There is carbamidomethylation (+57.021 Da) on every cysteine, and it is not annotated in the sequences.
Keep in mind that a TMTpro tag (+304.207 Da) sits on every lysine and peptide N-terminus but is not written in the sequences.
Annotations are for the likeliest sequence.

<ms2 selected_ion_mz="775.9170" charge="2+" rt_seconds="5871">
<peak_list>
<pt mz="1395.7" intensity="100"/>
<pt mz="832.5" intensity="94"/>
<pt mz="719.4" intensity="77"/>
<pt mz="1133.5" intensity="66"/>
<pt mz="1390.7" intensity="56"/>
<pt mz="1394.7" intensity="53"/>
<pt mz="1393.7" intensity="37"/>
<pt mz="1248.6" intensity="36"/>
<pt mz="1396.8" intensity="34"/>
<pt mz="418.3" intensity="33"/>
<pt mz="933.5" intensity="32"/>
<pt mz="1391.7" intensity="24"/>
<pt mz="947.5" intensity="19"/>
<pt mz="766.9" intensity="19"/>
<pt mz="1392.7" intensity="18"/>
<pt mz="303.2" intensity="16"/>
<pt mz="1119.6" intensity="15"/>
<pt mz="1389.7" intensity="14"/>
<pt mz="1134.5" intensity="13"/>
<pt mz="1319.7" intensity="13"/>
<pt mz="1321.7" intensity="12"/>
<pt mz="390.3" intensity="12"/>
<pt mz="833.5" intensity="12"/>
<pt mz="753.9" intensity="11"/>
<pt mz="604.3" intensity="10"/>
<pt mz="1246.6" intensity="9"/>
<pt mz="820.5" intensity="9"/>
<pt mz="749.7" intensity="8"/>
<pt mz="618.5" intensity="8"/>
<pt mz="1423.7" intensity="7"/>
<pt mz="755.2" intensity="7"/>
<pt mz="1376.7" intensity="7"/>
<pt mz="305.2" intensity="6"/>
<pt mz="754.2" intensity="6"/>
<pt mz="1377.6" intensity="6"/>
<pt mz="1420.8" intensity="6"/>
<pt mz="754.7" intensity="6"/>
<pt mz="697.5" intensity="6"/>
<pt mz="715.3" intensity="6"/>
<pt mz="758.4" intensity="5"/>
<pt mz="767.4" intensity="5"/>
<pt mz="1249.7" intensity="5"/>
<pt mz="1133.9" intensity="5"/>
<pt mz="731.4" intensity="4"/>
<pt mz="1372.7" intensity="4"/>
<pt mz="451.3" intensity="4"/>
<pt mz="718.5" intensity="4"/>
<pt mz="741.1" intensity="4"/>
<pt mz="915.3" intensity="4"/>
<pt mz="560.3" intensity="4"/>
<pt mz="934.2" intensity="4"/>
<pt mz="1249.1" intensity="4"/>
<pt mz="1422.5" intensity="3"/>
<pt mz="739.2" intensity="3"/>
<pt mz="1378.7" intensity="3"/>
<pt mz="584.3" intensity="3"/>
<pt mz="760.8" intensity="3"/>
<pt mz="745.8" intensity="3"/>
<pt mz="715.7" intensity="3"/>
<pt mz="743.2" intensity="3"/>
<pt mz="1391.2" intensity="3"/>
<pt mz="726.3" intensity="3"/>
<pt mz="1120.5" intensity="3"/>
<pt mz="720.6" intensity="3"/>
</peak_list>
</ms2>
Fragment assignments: y3 303.2, y5 618.5, y6 731.4, y7 832.5, y8 947.5, y9 1133.5, b1 418.3, b2 604.3, b3 719.4, b4 820.5, b5 933.5, b6 1119.6, b7 1248.6, b8 1319.7, b9 1376.7, a1 390.3, p-H2O^2 766.9, b3 iso1 720.6, y7 iso1 833.5, b6 iso1 1120.5, b9 iso1 1377.6
Top candidate: LWDTLWEAGR
Match probability: 99%
Modified residues: only the fixed ones
Formula: C66[13C]7H108N16[15N]2O19
Calculated monoisotopic mass: 1549.8214 Da
Error: -1.2 ppm
Backbone bonds with an ion: 9 of 9
Measured neutral mass: 1549.819 Da

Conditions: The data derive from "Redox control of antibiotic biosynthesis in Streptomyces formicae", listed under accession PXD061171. The sample was taken from Streptomyces formicae. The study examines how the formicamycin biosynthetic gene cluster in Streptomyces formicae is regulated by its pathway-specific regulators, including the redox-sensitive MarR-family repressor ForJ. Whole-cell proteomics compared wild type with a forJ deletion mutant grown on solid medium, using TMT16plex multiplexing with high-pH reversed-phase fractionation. The sample: material: whole-cell biomass; medium: SFM agar; time: 5 days growth. Proteins were cut into peptides with trypsin. Instrument used: Orbitrap Eclipse. Fragmentation used: CID. Fragment masses are of low resolution, good to about 0.5 m/z.